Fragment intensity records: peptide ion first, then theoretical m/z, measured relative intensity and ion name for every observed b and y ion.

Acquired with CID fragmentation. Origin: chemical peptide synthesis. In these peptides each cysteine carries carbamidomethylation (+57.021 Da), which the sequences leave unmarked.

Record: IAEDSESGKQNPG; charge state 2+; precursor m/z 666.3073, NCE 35
287.135 50 y3
314.171 40 b3
415.194 30 y4
429.198 80 b4
516.230 60 b5
543.289 90 y5
574.247 90 y11++
580.265 220 b11++
600.310 280 y6
609.765 110 y12++
628.791 240 b12++
645.273 170 b6
687.342 330 y7
732.305 80 b7
789.326 40 b8
816.385 80 y8
903.417 120 y9
917.421 90 b9
1018.444 90 y10
1045.480 180 b10
1147.486 40 y11
1159.523 999 b11
1218.523 10 y12

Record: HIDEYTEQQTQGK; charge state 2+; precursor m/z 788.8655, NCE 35
251.150 210 b2
332.193 60 y3
366.177 130 b3
380.169 10 b6++
433.241 120 y4
495.220 340 b4
508.720 40 b8++
541.759 50 y9++
561.299 160 y5
606.281 40 y10++
623.273 100 b10++
658.283 330 b5
687.302 20 b11++
689.358 280 y6
715.813 140 b12++
720.336 40 y12++
759.331 240 b6
818.400 170 y7
888.373 180 b7
919.448 230 y8
1016.432 290 b8
1082.511 410 y9
1144.491 220 b9
1211.554 260 y10
1245.538 110 b10
1326.581 999 y11
1373.597 90 b11
1430.618 60 b12
1439.665 70 y12

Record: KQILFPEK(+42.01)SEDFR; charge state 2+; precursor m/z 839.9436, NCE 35
322.187 160 y2
370.245 40 b3
437.214 20 y3
483.329 80 b4
525.249 20 y8++
566.257 10 y4
598.783 20 y9++
630.397 290 b5
653.289 40 y5
711.867 30 y11++
727.450 20 b6
775.896 60 y12++
823.394 90 y6
856.493 30 b7
952.437 30 y7
1026.598 30 b8
1049.490 999 y8
1113.630 10 b9
1196.558 340 y9
1242.673 20 b10
1309.642 200 y10
1357.700 230 b11
1422.726 150 y11
1504.768 20 b12
1550.785 20 y12

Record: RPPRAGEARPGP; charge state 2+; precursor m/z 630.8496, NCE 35
254.161 558 b2
418.230 118 b8++
496.281 588 b9++
497.283 411 y5
504.273 323 y10++
544.807 970 b10++
552.799 999 y11++
573.318 588 b11++
635.374 29 b6
683.347 29 y7
754.384 88 y8
764.416 118 b7
835.453 118 b8
910.485 59 y9
991.554 176 b9
1007.538 999 y10
1088.607 59 b10
1104.591 59 y11

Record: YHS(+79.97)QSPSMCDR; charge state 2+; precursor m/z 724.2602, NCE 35
290.146 30 y2
301.130 819 b2
383.155 30 y6++
426.671 10 y7++
450.177 140 y3
468.128 80 b3
490.700 20 y8++
499.676 60 b8++
574.199 10 y9++
579.691 10 b9++
581.217 100 y4
596.186 70 b4
637.204 50 b10++
642.729 420 y10++
668.249 160 y5
683.219 320 b5
765.302 999 y6
780.271 20 b6
852.334 579 y7
867.303 30 b7
980.392 779 y8
998.344 50 b8
1147.391 659 y9
1158.374 70 b9
1273.401 120 b10

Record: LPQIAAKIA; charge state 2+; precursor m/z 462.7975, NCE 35
203.139 120 y2
211.144 90 b2
331.234 90 y3
339.203 90 b3
357.729 70 y7++
361.732 120 b7++
402.271 90 y4
406.255 999 y8++
418.274 789 b8++
452.287 80 b4
473.308 130 y5
523.324 70 b5
586.392 190 y6
594.361 130 b6
714.451 160 y7
722.456 410 b7
811.504 50 y8
835.540 60 b8

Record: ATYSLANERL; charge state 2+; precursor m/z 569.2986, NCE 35
173.092 30 b2
288.203 90 y2
336.155 20 b3
417.246 160 y3
423.187 100 b4
483.256 509 y8++
503.751 529 b9++
531.289 490 y4
533.780 60 y9++
536.271 230 b5
602.326 999 y5
607.309 140 b6
715.410 260 y6
721.352 40 b7
802.442 290 y7
850.394 40 b8
965.505 130 y8
1006.495 50 b9

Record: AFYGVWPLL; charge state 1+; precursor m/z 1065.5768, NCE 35
342.239 30 y3
439.198 20 b4
528.318 210 y4
538.266 110 b5
684.408 10 y6
724.345 999 b6
821.398 60 b7
847.471 70 y7
934.482 230 b8

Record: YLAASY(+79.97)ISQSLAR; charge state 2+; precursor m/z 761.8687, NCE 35
246.156 100 y2
277.155 240 b2
331.185 30 y6++
348.192 250 b3
359.240 80 y3
419.229 140 b4
446.272 579 y4
506.261 70 b5
552.758 110 y9++
574.331 310 y5
588.276 130 y10++
623.795 569 y11++
661.363 699 y6
680.337 60 y12++
749.291 180 b6
774.447 569 y7
862.375 300 b7
949.407 130 b8
1017.477 420 y8
1077.465 330 b9
1104.509 999 y9
1164.497 70 b10
1175.546 679 y10
1246.583 420 y11
1277.581 130 b11
1348.618 150 b12

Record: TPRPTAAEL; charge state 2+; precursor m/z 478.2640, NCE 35
261.145 60 y2
332.182 30 y3
348.195 120 b7++
355.209 40 b3
412.717 999 b8++
452.262 10 b4
553.309 20 b5
601.319 40 y6
624.346 100 b6
695.383 320 b7
757.420 10 y7
824.426 390 b8

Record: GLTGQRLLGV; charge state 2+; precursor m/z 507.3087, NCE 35
171.113 70 b2
175.108 260 y2
272.160 90 b3
288.192 170 y3
329.182 10 b4
363.716 40 b7++
401.276 50 y4
420.259 450 b8++
422.256 859 y8++
448.769 330 b9++
457.241 50 b5
478.798 20 y9++
557.377 140 y5
613.342 110 b6
685.436 110 y6
726.426 360 b7
742.457 270 y7
839.510 999 b8
843.505 220 y8
896.531 80 b9

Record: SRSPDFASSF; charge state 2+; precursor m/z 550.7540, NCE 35
166.086 230 y1
244.140 50 b2
253.118 619 y2
331.172 50 b3
340.150 280 y3
381.182 100 b7++
411.187 150 y4
424.698 170 b8++
428.225 20 b4
468.215 619 b9++
543.252 130 b5
558.256 40 y5
673.283 10 y6
690.321 340 b6
761.358 939 b7
770.336 60 y7
848.390 999 b8
857.368 90 y8
935.422 539 b9

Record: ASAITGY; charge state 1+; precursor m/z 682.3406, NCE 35
230.114 60 b3
239.103 30 y2
340.150 160 y3
343.198 280 b4
444.245 360 b5
453.234 150 y4
501.267 999 b6
524.271 110 y5
611.304 40 y6

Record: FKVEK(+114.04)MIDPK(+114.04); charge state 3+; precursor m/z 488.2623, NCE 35
179.608 30 y2++
237.121 20 y3++
261.156 100 y1
276.171 80 b2
293.663 20 y4++
358.208 989 y2
359.184 170 y5++
373.713 120 b5++
375.239 50 b3
439.234 170 b6++
473.235 490 y3
480.253 130 y6++
495.776 100 b7++
504.282 110 b4
544.774 80 y7++
553.289 999 b8++
586.320 100 y4
594.308 60 y8++
601.816 90 b9++
717.360 40 y5
746.420 40 b5
877.460 60 b6
990.544 20 b7
1105.571 20 b8